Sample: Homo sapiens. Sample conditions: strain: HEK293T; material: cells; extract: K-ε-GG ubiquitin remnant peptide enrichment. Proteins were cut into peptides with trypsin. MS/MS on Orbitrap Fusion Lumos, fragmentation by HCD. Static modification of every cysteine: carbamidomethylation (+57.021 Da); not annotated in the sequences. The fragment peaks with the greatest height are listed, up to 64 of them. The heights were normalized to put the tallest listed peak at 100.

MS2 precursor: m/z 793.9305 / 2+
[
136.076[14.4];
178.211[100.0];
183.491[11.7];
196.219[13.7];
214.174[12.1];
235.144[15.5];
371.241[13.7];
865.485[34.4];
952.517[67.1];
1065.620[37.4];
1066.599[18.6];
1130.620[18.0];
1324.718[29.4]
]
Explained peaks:
865.49 y(6)
952.52 y(7) +S
1065.62 y(8) +L
1324.72 y(11) +STA
235.14 a(2)
136.08 immonium Y
Leading candidate: VYSTALSSFLTK[GG]R (good, 90%)
Molecular formula: C71H115N19O22
Monoisotopic mass: 1585.8464 Da
Mass error: +0.0 ppm
Matched intensity: 51%
Cleavages seen: 4 of 12
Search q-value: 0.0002
Source protein: Myb-binding protein 1A (MYBBP1A, Q9BQG0)
Precursor neutral mass: 1585.846 Da
Order taken from the database: V1-Y2, S3-A5, S8-R13